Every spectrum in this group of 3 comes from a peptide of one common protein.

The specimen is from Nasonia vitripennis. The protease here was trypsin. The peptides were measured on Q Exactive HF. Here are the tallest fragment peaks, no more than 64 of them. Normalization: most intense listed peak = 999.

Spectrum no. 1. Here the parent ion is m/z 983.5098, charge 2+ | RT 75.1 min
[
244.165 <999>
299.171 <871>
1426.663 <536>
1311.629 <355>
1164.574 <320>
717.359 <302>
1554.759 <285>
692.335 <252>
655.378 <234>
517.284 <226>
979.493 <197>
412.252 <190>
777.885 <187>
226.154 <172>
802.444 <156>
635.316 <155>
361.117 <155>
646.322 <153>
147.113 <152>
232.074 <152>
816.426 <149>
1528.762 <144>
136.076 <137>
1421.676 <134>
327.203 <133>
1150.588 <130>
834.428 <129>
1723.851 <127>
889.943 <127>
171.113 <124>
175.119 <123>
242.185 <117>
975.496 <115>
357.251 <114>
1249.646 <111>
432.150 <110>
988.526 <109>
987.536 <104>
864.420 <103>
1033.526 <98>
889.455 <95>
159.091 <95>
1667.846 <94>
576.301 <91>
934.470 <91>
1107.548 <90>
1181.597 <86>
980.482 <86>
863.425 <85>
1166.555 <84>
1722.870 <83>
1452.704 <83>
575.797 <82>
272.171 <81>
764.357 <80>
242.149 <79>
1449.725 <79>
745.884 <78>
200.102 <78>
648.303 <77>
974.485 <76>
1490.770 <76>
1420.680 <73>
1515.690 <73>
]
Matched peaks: {"136.076": "immonium Y", "147.113": "y1", "171.113": "b2", "200.102": "int(AQ)", "226.154": "y2-H2O", "242.149": "int(QL)", "242.185": "int(LK)", "244.165": "y2", "299.171": "b3", "357.251": "y3", "361.117": "int(AEC[Carbamidomethyl])", "412.252": "b4", "517.284": "y4", "575.797": "b10++", "576.301": "b10++ isotope", "646.322": "y5", "655.378": "b6", "717.359": "y6", "777.885": "y13++", "802.444": "b7", "816.426": "y7", "834.428": "y14++", "889.455": "y15-H2O++", "889.943": "y15-NH3++", "979.493": "y8", "987.536": "b9", "1107.548": "y9", "1150.588": "b10", "1164.574": "y10", "1249.646": "b11", "1311.629": "y11", "1426.663": "y12", "1449.725": "b13", "1554.759": "y13", "1667.846": "y14"}
ID: VAQLKDFGQYVAEC[Carbamidomethyl]LPK
Probability: 0.99

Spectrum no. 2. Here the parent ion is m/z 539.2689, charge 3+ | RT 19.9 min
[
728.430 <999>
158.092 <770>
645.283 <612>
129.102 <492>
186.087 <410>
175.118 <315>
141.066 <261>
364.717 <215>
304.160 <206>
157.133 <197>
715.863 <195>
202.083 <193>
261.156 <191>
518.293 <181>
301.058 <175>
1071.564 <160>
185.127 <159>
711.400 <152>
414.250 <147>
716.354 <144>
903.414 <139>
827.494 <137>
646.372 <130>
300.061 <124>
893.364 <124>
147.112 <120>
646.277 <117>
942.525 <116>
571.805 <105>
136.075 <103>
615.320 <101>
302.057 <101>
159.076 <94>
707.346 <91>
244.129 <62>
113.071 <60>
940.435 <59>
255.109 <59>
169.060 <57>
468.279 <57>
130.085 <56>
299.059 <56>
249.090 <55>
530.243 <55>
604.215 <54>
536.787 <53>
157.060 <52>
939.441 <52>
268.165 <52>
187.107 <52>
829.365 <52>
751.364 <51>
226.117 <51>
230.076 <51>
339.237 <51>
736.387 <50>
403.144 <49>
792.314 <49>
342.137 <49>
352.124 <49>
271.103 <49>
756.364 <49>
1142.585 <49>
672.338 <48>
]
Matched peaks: {"129.102": "y1-H2O", "130.085": "y1-NH3", "141.066": "int(AS-H2O)", "147.112": "y1", "158.092": "a2", "159.076": "int(AS)", "169.060": "b2-NH3", "186.087": "b2", "202.083": "int(SN)", "244.129": "y2-NH3", "255.109": "b3-H2O", "261.156": "y2", "339.237": "int(PIK)", "364.717": "y6++", "403.144": "int(SAED)", "414.250": "y7++", "468.279": "int(PIKE)", "518.293": "y4", "571.805": "y10++", "615.320": "y11++", "672.338": "y12++", "707.346": "y13-NH3++", "711.400": "y6-NH3", "715.863": "y13++", "728.430": "y6", "751.364": "y14++", "827.494": "y7", "942.525": "y8", "1071.564": "y9", "1142.585": "y10"}
ID: NASNSAEDVPIKENK
Probability: 0.99

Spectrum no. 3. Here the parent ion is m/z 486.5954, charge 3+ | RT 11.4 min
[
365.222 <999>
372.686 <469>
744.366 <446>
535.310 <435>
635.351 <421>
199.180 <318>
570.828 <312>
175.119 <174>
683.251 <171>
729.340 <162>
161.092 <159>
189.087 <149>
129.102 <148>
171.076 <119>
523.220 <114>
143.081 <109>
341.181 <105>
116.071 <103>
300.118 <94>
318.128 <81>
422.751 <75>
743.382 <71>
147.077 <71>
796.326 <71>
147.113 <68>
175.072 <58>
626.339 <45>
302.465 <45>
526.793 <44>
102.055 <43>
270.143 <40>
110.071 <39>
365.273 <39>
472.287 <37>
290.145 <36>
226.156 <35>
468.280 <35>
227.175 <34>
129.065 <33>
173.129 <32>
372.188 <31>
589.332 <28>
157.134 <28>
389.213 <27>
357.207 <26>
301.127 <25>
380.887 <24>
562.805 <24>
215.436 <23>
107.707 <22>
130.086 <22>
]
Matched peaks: {"102.055": "immonium E", "161.092": "a2", "171.076": "b2-H2O", "175.119": "y1", "189.087": "b2", "226.156": "int(PK)", "300.118": "b3-H2O", "318.128": "b3", "341.181": "int(PKD)", "365.222": "y6++", "380.887": "y10+++", "472.287": "y4", "526.793": "y9-NH3++", "535.310": "y9++", "570.828": "y10++", "626.339": "y11-H2O++", "635.351": "y11++", "729.340": "b7"}
ID: STEAPKDTRPTVR
Probability: 0.99

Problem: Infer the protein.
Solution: NADH dehydrogenase [ubiquinone] iron-sulfur protein 3, mitochondrial (100121574, A0A7M6UP25).

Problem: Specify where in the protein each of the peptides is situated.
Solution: STEAPKDTRPTVR (39-51), VAQLKDFGQYVAECLPK (58-74), NASNSAEDVPIKENK (250-264).

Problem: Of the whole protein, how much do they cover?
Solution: 45/264 residues (17%).